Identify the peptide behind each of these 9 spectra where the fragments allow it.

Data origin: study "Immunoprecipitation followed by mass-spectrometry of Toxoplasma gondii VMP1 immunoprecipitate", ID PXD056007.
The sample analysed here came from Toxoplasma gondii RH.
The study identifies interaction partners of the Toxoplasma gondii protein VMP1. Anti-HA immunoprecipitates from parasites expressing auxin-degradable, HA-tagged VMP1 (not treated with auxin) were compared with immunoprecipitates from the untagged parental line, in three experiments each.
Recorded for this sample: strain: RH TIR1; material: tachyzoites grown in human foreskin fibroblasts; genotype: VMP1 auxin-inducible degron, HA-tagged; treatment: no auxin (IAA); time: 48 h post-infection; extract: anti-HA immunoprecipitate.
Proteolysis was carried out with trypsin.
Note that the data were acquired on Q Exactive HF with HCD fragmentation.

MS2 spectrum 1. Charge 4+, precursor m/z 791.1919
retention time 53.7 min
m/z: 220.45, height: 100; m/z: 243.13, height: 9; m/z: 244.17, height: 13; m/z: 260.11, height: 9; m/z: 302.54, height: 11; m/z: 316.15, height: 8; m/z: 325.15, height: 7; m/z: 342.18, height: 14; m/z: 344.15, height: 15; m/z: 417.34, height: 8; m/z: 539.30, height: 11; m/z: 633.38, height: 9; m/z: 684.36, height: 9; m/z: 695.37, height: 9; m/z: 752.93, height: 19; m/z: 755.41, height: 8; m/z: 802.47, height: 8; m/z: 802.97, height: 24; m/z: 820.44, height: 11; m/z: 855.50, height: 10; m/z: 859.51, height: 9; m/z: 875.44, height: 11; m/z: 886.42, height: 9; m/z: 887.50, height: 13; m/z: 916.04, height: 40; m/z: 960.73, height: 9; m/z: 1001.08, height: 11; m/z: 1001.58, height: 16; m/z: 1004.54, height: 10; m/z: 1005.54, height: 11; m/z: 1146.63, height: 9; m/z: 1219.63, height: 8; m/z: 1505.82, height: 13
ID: AVGNVASTVASGFGLGGLVGGATHLLANAVAGKPK (90%)
Mods: none
Backbone bonds with an ion: 9 of 34
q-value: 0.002
Protein: Transmembrane protein (TGRH88_029400, A0A7J6K739)
Position in protein: 102-136
Species: Toxoplasma gondii
Precursor neutral mass: 3160.738 Da
Order not shown by the fragments: A1-N4, V5-A10, S11-F13, G14-L15, G17-L18, G20-L26, A27-K33, P34-K35
Peak identities: 244.17 y2; 855.50 y9; 752.93 y16(2+); 802.47 y17(2+); 887.50 y19(2+); 916.04 y20(2+); 1001.08 y22(2+); 1146.63 y25(2+); 342.18 b4; 325.15 b4-NH3; 1001.58 y22(2+) isotope

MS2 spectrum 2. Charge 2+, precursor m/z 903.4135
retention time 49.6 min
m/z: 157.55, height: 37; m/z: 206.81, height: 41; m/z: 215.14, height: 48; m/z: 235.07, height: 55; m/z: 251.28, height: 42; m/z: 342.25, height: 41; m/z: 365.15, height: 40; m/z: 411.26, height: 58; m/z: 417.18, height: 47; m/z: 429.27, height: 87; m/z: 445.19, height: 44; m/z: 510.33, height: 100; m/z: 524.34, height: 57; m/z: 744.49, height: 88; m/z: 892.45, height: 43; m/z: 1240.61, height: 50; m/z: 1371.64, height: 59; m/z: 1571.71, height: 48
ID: SM(ox)SIMNSFINDIFDR (90%)
Mods: oxidation on M2
Backbone bonds with an ion: 4 of 14
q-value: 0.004
Protein: Histone H2B (BN1205_038620, A0A0F7UNS9)
Position in protein: 55-69
Species: Toxoplasma gondii
Precursor neutral mass: 1804.812 Da
Order not shown by the fragments: S1-M2, S3-I4, N6-F8, I9-R15
Peak identities: 892.45 y7; 1240.61 y10; 1371.64 y11; 235.07 b2; 417.18 b4-H2O

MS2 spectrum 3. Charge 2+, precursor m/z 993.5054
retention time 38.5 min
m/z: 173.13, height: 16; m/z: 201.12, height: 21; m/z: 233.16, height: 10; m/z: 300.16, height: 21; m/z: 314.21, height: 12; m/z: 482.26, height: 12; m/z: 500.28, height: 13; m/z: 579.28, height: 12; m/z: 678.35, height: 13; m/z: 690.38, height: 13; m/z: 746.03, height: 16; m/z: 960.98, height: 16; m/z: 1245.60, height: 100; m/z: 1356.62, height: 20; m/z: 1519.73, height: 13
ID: SLIEGLQPNENTDDVLTK (90%)
Mods: none
Backbone bonds with an ion: 5 of 17
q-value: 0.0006
Protein: Rhoptry neck protein 8 (TGRH88_017600, B7UDF2)
Position in protein: 1547-1564
Species: Toxoplasma gondii
Precursor neutral mass: 1984.996 Da
Order not shown by the fragments: S1-L2, E4-G5, L6-Q7, P8-T12, D13-K18
Peak identities: 690.38 y6; 1245.60 y11; 201.12 b2; 314.21 b3; 500.28 b5; 1356.62 y12-NH3; 482.26 b5-H2O; 173.13 a2; 300.16 IEG internal

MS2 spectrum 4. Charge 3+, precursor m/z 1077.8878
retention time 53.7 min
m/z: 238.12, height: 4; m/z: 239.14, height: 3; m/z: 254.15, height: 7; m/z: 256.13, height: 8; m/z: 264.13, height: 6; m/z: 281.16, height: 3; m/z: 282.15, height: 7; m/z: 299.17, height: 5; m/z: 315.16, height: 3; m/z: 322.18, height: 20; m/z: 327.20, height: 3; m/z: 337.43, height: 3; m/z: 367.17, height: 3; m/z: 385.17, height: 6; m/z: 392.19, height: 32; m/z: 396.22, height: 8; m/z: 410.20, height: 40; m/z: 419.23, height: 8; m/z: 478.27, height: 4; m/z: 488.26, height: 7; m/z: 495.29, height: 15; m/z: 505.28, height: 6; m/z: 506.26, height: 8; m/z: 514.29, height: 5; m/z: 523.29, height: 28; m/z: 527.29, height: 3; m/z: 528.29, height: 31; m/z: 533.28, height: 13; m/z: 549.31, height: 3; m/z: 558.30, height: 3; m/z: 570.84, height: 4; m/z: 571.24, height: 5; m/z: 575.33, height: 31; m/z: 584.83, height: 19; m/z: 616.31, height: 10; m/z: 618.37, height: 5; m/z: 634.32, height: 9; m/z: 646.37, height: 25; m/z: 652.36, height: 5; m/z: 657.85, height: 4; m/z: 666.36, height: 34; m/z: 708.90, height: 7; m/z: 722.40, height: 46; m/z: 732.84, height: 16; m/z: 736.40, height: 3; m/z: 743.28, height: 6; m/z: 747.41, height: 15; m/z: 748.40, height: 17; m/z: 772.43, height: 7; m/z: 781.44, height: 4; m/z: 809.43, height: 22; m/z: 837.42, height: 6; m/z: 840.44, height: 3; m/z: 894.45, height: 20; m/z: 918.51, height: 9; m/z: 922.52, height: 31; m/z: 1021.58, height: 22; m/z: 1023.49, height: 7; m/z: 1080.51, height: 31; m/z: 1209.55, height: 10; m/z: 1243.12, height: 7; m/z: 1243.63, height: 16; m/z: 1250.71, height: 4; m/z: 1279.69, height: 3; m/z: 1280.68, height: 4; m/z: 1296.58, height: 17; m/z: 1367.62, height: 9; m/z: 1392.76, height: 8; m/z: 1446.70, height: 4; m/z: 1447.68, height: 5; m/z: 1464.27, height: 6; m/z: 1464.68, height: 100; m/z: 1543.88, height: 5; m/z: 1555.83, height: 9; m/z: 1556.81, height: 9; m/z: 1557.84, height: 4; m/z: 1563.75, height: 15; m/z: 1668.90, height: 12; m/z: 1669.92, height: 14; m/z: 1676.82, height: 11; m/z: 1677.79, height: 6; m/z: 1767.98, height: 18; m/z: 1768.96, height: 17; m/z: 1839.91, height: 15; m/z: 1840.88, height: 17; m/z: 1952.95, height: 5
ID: (pyro)-QLPPSQIPGLQHIYIVPASEGEGDFPGVFR (99%)
Mods: cyclisation to pyroglutamate on the N-terminus
Backbone bonds with an ion: 20 of 29
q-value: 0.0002
Protein: Rhoptry neck protein RON8 (TGVEG_306060, A0A125YRV5)
Position in protein: 2082-2111
Species: Toxoplasma gondii
Precursor neutral mass: 3230.642 Da
Order not shown by the fragments: Q1-P3, P8-H12, G27-R30
Peak identities: 478.27 y4; 575.33 y5; 722.40 y6; 837.42 y7; 894.45 y8; 1023.49 y9; 1080.51 y10; 1209.55 y11; 1296.58 y12; 1367.62 y13; 1464.68 y14; 732.84 y14(2+); 1563.75 y15; 1676.82 y16; 1839.91 y17; 1952.95 y18; 1243.12 y23(2+); 322.18 b3; 419.23 b4; 506.26 b5; 634.32 b6; 747.41 b7; 1279.69 b12; 1392.76 b13; 1555.83 b14; 1668.90 b15; 1767.98 b16; 558.30 y5-NH3; 410.20 y7-H2O(2+); 488.26 b5-H2O; 616.31 b6-H2O; 238.12 PAS-H2O internal; 254.15 PGV internal; 256.13 PAS internal; 264.13 PPS-H2O internal; 282.15 PPS internal; 299.17 GLQ internal; 385.17 PASE internal; 396.22 QIPG internal; 523.29 PPSQI internal; 533.28 PGLQH internal; 571.24 PASEGE internal; 1243.63 y23(2+) isotope; 1280.68 b12 isotope

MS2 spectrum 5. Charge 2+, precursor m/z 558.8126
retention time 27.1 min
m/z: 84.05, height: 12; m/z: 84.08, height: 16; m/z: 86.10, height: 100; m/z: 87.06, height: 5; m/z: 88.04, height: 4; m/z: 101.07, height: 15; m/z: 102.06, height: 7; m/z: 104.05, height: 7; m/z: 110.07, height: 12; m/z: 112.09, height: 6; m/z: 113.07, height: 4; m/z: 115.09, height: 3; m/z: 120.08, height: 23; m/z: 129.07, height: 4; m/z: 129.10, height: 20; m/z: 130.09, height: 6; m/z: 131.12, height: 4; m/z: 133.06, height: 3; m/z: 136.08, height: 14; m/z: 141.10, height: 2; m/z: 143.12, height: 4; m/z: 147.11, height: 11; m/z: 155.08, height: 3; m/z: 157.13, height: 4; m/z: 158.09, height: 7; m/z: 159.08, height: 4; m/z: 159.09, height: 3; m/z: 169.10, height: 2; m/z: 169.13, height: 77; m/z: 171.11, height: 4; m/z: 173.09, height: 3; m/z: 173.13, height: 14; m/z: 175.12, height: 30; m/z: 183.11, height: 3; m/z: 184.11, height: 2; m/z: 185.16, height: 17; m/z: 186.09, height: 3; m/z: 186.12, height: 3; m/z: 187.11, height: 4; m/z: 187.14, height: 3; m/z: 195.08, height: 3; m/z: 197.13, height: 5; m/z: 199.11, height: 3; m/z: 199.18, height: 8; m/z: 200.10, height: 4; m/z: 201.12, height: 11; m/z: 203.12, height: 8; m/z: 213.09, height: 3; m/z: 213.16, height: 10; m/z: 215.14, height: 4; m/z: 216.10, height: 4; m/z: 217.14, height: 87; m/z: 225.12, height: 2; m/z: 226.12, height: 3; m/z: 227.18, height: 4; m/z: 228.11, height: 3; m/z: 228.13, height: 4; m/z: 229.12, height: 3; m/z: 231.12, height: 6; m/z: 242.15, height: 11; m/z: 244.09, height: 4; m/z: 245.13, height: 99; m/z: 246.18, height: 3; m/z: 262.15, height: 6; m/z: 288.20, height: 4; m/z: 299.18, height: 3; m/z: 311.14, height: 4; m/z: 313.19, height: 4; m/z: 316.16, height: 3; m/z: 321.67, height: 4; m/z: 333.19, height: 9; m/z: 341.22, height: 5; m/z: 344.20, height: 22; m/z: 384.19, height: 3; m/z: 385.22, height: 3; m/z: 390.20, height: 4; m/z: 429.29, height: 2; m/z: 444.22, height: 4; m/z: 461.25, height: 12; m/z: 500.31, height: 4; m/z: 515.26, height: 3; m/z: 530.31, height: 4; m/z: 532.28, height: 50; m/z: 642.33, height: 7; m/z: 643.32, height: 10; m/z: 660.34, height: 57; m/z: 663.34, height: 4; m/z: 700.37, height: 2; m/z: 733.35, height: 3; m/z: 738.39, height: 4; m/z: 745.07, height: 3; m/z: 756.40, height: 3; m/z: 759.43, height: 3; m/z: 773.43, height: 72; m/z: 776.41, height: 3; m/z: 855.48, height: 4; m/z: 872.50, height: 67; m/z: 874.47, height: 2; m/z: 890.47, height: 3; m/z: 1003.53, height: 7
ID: LMVLQAQASR (99%)
Mods: none
Backbone bonds with an ion: 9 of 9
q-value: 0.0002
Protein: Kinesin heavy chain, putative (BN1205_020810, B6KDN4)
Position in protein: 1046-1055
Species: Toxoplasma gondii
Precursor neutral mass: 1115.611 Da
Order not shown by the fragments: none
Peak identities: 175.12 y1; 262.15 y2; 333.19 y3; 461.25 y4; 532.28 y5; 660.34 y6; 773.43 y7; 872.50 y8; 1003.53 y9; 245.13 b2; 344.20 b3; 855.48 b8; 158.09 y1-NH3; 316.16 y3-NH3; 444.22 y4-NH3; 515.26 y5-NH3; 642.33 y6-H2O; 643.32 y6-NH3; 321.67 y6-H2O(2+); 756.40 y7-NH3; 217.14 a2; 159.08 AS internal; 185.16 VL-CO internal; 200.10 QA internal; 203.12 MV-CO internal; 213.16 VL internal; 231.12 MV internal; 242.15 LQ internal; 313.19 LQA internal; 341.22 VLQ internal; 84.05 immonium Q-NH3; 86.10 immonium L/I; 101.07 immonium Q; 104.05 immonium M; 112.09 immonium R-NH3

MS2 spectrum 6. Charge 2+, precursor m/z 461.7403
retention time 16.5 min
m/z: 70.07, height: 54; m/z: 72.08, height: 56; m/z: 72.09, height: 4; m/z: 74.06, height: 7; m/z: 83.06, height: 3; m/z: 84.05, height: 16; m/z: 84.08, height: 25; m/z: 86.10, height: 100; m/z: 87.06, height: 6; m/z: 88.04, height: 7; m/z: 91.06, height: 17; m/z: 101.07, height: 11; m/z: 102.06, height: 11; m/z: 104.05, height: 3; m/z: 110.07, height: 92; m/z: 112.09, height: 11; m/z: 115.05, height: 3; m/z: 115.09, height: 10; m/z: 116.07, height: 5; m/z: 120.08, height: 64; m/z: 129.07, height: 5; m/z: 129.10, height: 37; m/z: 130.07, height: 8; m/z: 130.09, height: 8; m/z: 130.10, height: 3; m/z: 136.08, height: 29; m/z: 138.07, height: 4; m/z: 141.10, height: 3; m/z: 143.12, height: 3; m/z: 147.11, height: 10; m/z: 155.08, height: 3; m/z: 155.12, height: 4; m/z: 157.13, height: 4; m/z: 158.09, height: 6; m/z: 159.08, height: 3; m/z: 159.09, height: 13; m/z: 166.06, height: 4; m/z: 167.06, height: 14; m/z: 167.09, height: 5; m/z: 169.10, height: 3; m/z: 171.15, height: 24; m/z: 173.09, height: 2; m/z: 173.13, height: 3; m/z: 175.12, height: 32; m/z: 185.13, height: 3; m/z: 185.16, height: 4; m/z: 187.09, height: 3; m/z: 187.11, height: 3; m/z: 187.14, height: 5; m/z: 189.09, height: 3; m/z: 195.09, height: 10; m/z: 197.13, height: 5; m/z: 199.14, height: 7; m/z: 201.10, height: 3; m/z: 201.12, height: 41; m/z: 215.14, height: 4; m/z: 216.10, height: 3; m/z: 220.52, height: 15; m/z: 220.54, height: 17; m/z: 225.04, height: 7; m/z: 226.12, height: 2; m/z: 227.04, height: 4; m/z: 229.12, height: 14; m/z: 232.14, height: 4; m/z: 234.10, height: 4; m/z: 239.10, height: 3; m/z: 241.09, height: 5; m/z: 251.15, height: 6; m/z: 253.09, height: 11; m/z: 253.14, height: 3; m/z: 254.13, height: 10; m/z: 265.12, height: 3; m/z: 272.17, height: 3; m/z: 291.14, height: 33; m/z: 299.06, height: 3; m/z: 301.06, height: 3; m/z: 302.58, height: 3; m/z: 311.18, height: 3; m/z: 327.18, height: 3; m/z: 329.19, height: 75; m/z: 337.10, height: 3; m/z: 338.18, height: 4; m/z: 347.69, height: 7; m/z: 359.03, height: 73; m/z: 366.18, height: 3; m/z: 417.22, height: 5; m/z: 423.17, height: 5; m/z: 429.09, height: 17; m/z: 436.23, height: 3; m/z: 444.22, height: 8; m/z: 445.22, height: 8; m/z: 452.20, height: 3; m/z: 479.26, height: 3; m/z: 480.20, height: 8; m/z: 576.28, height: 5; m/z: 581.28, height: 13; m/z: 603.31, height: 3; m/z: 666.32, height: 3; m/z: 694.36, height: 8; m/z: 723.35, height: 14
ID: DILHDPGR (99%)
Mods: none
Backbone bonds with an ion: 6 of 7
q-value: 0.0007
Protein: 60S ribosomal protein L8, putative (BN1205_045200, B9PU56)
Position in protein: 47-54
Species: Toxoplasma gondii
Precursor neutral mass: 921.466 Da
Order not shown by the fragments: D1-I2
Peak identities: 175.12 y1; 232.14 y2; 329.19 y3; 444.22 y4; 581.28 y5; 291.14 y5(2+); 694.36 y6; 347.69 y6(2+); 229.12 b2; 479.26 b4; 158.09 y1-NH3; 311.18 y3-H2O; 576.28 b5-H2O; 88.04 a1; 201.12 a2; 366.18 LHD internal; 70.07 immonium P; 86.10 immonium L/I; 110.07 immonium H; 112.09 immonium R-NH3

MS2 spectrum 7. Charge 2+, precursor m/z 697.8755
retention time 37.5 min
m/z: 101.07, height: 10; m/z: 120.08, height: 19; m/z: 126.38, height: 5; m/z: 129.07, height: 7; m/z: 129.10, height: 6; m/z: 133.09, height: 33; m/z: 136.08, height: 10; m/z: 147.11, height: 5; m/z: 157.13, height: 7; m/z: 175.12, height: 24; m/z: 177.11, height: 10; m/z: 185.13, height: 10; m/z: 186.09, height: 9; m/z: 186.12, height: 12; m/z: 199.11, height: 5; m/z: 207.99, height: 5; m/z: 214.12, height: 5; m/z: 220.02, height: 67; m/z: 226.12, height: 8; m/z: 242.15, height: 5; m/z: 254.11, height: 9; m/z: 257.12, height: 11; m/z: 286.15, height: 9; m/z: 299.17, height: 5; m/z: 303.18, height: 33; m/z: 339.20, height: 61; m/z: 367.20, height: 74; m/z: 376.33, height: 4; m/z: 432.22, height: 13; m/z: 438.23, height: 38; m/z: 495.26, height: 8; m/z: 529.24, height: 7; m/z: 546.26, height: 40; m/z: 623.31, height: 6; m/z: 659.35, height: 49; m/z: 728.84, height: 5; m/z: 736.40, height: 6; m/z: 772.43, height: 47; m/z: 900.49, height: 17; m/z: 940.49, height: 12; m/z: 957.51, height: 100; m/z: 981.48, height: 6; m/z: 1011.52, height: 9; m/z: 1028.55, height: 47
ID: (pyro)-QAALAGQILNEQR (99%)
Mods: cyclisation to pyroglutamate on the N-terminus
Backbone bonds with an ion: 10 of 12
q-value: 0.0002
Protein: Toxofilin (toxofilin, Q9NG25)
Position in protein: 184-196
Species: Toxoplasma gondii
Precursor neutral mass: 1393.736 Da
Order not shown by the fragments: Q1-A3
Peak identities: 175.12 y1; 303.18 y2; 432.22 y3; 546.26 y4; 659.35 y5; 772.43 y6; 900.49 y7; 957.51 y8; 1028.55 y9; 254.11 b3; 367.20 b4; 438.23 b5; 495.26 b6; 623.31 b7; 736.40 b8; 286.15 y2-NH3; 529.24 y4-NH3; 940.49 y8-NH3; 1011.52 y9-NH3; 226.12 a3; 339.20 a4; 129.07 AG internal; 157.13 AL-CO internal; 185.13 AL internal; 186.09 GQ internal; 242.15 QI internal; 257.12 AGQ internal; 299.17 GQI internal; 101.07 immonium Q

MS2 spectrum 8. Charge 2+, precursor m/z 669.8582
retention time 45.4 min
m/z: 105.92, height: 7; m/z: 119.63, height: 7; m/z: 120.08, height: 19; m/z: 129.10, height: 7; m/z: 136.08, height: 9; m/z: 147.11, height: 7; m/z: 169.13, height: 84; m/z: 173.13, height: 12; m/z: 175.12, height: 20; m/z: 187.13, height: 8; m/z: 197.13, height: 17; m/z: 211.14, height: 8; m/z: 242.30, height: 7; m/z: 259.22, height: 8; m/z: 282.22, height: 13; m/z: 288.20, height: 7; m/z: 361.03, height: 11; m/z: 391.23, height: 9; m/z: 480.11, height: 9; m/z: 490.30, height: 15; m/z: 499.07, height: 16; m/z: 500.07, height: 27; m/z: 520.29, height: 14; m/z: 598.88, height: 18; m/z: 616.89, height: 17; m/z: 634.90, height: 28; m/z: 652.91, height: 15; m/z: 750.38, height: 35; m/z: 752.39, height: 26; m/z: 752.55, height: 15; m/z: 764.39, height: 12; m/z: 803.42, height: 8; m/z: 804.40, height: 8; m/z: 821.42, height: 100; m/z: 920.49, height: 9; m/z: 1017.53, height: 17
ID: (pyro)-QPLPVATETMLR (99%)
Mods: cyclisation to pyroglutamate on the N-terminus
Backbone bonds with an ion: 7 of 11
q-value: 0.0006
Protein: Duplicated carbonic anhydrase (BN1205_053880, B9Q161)
Position in protein: 406-417
Species: Toxoplasma gondii
Precursor neutral mass: 1337.702 Da
Order not shown by the fragments: Q1-L3, P4-V5, T7-E8
Peak identities: 175.12 y1; 288.20 y2; 520.29 y4; 750.38 y6; 821.42 y7; 1017.53 y9; 920.49 b9; 803.42 y7-H2O; 804.40 y7-NH3

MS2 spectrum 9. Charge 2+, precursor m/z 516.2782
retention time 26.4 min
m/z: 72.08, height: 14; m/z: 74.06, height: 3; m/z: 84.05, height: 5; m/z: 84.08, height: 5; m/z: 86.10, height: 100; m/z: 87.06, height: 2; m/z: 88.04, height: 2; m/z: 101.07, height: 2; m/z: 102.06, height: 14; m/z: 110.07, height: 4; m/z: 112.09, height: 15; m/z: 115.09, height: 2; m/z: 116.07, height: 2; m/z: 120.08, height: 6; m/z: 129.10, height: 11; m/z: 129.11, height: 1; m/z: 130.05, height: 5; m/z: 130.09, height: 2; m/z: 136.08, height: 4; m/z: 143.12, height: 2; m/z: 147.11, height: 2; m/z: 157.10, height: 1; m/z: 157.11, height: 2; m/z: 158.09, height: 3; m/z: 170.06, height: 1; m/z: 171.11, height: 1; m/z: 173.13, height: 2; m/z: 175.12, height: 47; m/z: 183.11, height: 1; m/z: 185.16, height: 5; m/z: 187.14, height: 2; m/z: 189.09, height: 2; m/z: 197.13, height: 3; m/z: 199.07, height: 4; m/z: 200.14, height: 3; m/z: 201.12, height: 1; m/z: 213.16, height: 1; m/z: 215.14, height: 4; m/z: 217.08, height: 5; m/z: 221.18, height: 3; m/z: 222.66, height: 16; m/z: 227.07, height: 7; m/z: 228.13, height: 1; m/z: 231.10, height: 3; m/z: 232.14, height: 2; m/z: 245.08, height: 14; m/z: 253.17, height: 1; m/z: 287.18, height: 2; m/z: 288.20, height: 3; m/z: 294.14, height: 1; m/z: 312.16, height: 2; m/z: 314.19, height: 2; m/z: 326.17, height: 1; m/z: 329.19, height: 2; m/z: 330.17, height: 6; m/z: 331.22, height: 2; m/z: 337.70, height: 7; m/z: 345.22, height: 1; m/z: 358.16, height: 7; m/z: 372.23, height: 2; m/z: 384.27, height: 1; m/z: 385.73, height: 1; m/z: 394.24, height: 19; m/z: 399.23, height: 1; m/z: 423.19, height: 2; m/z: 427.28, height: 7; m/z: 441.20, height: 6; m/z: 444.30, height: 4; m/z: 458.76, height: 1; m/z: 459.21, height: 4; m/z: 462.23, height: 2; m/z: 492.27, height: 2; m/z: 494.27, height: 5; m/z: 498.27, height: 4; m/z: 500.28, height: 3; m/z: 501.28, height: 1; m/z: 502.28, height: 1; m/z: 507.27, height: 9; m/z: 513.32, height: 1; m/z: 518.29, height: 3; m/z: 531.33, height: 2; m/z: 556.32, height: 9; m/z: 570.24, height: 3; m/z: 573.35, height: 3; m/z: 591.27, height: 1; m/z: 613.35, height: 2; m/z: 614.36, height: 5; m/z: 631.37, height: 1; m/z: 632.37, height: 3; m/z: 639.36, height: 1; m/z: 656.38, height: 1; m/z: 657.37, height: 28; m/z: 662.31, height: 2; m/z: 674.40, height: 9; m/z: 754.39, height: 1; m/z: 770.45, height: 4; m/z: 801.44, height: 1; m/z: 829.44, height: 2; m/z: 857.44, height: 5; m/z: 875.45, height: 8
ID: SLEEELRR (50%); else SLEEEIRR (50%)
Precursor neutral mass: 1030.542 Da
Peak identities for the first candidate: 175.12 y1; 331.22 y2; 444.30 y3; 573.35 y4; 287.18 y4(2+); 201.12 b2; 330.17 b3; 459.21 b4; 857.44 b7; 157.11 y1-H2O; 158.09 y1-NH3; 314.19 y2-NH3; 427.28 y3-NH3; 556.32 y4-NH3; 183.11 b2-H2O; 312.16 b3-H2O; 441.20 b4-H2O; 570.24 b5-H2O; 173.13 a2; 829.44 a7; 507.27 p-H2O(2+); 399.23 ELR internal; 84.05 immonium E-H2O; 86.10 immonium L/I; 102.06 immonium E; 112.09 immonium R-NH3; 129.11 immonium R